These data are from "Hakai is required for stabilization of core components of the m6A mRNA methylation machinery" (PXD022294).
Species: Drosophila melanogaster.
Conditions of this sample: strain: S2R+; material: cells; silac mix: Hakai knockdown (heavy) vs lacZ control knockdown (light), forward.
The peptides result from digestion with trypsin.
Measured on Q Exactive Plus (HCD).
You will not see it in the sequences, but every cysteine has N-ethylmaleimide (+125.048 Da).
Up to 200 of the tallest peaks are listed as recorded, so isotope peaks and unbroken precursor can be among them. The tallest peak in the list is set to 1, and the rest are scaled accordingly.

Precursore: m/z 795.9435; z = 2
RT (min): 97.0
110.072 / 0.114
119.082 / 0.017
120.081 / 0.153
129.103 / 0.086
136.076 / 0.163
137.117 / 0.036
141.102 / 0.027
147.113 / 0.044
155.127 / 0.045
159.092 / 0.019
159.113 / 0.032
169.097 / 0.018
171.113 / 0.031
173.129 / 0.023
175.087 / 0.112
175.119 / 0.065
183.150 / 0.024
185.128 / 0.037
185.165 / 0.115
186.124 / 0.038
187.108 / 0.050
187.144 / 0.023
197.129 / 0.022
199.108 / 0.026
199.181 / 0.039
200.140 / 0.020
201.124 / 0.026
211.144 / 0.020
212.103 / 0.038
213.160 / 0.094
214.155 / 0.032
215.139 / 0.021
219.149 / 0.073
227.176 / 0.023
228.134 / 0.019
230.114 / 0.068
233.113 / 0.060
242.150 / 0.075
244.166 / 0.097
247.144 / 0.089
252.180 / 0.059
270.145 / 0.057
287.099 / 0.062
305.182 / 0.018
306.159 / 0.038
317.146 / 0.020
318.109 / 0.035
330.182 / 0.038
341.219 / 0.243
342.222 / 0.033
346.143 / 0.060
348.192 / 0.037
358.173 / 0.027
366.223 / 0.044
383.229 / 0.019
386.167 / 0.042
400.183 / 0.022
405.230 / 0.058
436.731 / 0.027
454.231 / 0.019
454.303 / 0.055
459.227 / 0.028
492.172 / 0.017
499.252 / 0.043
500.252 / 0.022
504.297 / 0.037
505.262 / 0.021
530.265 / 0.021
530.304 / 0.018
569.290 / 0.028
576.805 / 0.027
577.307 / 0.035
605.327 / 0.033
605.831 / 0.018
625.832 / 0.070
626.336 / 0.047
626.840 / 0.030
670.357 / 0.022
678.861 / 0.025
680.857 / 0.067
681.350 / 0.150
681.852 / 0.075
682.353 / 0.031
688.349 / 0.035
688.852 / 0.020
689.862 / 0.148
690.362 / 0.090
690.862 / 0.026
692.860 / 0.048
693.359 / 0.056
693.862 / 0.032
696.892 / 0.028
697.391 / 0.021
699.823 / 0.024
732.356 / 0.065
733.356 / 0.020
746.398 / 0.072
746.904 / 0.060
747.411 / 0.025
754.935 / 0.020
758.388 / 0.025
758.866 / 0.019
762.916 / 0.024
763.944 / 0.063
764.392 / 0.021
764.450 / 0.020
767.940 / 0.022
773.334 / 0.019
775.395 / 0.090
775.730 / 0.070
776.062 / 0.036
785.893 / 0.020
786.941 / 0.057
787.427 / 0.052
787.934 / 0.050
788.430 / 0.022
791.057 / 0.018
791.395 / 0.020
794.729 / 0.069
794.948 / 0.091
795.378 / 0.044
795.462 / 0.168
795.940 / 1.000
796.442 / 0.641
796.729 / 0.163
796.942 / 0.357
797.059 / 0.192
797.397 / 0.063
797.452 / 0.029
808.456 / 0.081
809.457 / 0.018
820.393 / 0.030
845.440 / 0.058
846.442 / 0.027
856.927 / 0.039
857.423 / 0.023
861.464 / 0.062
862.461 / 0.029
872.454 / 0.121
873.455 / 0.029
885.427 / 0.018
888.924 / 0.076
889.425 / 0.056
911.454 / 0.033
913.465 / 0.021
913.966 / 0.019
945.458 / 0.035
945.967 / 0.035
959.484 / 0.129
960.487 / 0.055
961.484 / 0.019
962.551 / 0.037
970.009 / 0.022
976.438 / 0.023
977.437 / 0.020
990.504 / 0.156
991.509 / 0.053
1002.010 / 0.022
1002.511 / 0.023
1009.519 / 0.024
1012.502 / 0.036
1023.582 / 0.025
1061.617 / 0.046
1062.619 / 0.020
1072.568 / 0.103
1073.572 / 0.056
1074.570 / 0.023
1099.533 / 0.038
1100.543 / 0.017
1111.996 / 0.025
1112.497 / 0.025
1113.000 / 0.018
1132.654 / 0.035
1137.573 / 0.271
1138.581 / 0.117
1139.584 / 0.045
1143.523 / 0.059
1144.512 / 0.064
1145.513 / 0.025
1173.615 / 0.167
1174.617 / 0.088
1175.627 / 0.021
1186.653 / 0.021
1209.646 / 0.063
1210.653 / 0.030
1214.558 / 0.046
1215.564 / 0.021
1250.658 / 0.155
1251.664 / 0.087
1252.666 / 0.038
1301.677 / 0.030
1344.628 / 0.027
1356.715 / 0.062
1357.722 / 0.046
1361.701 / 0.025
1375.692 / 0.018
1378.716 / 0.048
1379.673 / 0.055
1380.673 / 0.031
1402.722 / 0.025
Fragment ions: 175.119 [y1 +R], 306.159 [y2 +M], 405.230 [y3 +V], 504.297 [y4 +V], 861.464 [y7 +DNK], 990.504 [y8 +E], 1137.573 [y9 +F], 569.290 [y9++], 1250.658 [y10 +L], 625.832 [y10++], 1378.716 [y11 +Q], 689.862 [y11++], 746.398 [y12++ +L], 213.160 [b2 +VL], 341.219 [b3 +Q], 454.303 [b4 +L], 845.440 [b7 +FED], 959.484 [b8 +N], 1186.653 [b10 +KV], 1361.701 [y11-NH3], 680.857 [y11-H2O++], 681.350 [y11-NH3++], 185.165 [a2], 787.427 [p-NH3++], 795.940 [p++], 358.173 [internal DNK], 120.081 [imm. F], 342.222 [b3 isotope], 626.336 [y10++ isotope], 626.840 [y10++ 2nd isotope], 681.852 [y11-NH3++ isotope], 682.353 [y11-NH3++ 2nd isotope], 690.362 [y11++ isotope], 690.862 [y11++ 2nd isotope], 746.904 [y12++ isotope], 747.411 [y12++ 2nd isotope], 787.934 [p-NH3++ isotope], 788.430 [p-NH3++ 2nd isotope], 796.442 [p++ isotope], 796.942 [p++ 2nd isotope], 846.442 [b7 isotope], 862.461 [y7 isotope], 960.487 [b8 isotope], 961.484 [b8 2nd isotope], 991.509 [y8 isotope], 1138.581 [y9 isotope], 1139.584 [y9 2nd isotope], 1251.664 [y10 isotope], 1252.666 [y10 2nd isotope]
Best candidate: VLQLFEDNKVVMR
How sure: 0.99
PTMs: none; Molecular formula: C71H119N19O20S; Share of listed intensity explained: 45%; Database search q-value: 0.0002; Observed mass: 1589.872 Da; Order not fixed by the main ion series: none